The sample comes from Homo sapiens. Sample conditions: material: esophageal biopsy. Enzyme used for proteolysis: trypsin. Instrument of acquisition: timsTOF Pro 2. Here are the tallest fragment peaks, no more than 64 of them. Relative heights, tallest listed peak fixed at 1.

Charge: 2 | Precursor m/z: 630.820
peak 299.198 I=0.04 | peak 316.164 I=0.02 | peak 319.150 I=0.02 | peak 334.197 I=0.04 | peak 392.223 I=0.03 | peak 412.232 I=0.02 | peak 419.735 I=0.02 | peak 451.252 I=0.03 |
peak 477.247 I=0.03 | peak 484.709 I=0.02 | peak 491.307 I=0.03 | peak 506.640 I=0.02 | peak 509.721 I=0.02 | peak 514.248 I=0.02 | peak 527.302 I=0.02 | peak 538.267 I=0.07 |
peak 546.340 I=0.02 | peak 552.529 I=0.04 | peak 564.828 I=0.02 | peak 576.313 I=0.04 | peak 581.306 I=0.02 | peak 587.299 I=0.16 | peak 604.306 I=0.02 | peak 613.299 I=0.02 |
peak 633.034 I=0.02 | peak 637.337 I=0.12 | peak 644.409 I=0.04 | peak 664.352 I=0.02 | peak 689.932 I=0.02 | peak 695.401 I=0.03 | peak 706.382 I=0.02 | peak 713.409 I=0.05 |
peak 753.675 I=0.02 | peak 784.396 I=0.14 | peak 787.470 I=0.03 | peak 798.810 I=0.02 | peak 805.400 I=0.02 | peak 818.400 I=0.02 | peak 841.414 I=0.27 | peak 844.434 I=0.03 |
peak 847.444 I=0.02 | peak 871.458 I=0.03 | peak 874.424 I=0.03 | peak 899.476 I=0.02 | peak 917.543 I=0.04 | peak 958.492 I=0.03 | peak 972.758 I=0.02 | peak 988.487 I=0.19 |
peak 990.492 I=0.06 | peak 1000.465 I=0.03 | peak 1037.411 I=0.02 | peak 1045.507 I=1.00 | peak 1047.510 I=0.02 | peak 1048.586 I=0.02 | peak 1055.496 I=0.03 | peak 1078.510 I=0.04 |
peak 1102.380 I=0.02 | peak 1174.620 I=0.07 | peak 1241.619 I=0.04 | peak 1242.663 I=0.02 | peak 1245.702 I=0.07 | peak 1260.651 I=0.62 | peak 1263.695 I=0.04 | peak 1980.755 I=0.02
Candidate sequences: {"SKGFGFVSFER": "99%"}
Share of listed intensity explained: 48%
Bonds covered: 7 of 10
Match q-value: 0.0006
Observed mass: 1259.625 Da
Residues the ladder does not order: S8-R11
Peak assignments:
| m/z | ion |
|---|---|
| 1045.507 | y9 |
| 841.414 | y7 |
| 988.487 | y8 |
| 587.299 | y10^2 |
| 784.396 | y6 |
| 637.337 | y5 |
| 538.267 | y4 |
| 477.247 | b5 |
| 514.248 | y9-H2O^2 |